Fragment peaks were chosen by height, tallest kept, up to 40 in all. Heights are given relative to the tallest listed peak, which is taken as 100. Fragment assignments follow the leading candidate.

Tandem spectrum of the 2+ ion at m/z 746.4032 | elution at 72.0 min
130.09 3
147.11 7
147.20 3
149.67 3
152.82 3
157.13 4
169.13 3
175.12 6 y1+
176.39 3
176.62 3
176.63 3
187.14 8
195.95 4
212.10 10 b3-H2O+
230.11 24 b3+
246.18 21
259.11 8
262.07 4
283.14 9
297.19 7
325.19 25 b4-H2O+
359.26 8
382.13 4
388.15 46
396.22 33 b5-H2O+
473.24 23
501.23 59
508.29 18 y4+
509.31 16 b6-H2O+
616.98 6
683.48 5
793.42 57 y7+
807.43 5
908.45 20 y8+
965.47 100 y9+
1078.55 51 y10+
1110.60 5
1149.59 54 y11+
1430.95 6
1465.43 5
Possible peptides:
  GATIALGDGVEGYLR [90%]
Modifications: none
Explained intensity: 61%
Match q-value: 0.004
Organism: Candidatus Thiodictyon

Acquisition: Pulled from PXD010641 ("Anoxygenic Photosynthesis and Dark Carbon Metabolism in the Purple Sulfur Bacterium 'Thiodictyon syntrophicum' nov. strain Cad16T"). The biological material was derived from Candidatus Thiodictyon syntrophicum str. Cad16. Experimental condition: strain: Cad16T; genome: GCA_002813775.1; material: cells from in situ dialysis bag culture; medium: autotrophic Pfennig's medium II; setting: Lake Cadagno chemocline, in situ. Protease: trypsin. MS instrument: Q Exactive | fragmentation: HCD.